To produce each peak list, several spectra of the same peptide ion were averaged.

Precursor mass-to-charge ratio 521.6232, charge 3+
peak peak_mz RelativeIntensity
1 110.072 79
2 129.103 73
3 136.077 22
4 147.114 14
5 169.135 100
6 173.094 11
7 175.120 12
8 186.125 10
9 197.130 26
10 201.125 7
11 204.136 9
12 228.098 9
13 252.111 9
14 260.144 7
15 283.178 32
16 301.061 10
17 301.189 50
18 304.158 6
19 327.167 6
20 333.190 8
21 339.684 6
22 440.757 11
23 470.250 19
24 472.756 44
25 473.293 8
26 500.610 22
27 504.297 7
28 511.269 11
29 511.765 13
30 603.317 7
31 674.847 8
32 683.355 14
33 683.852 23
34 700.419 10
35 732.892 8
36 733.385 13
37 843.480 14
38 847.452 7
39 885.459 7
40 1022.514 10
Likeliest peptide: SRFIPIELHHASR (0.99)
PTMs: none
Elemental formula: C70H111N23O18
Calculated mass: 1561.8477 Da
Matched intensity: 25%
Organism: Escherichia coli
Labelled peaks: 175.12 [y(1)], 333.19 [y(3)], 470.25 [y(4)], 304.16 [y(5)(2+)], 504.30 [b(4)], 843.48 [b(7)], 472.76 [y(8)-H2O(2+)], 110.07 [imm. H]

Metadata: The sample comes from Escherichia coli. The spectra were recorded with HCD fragmentation.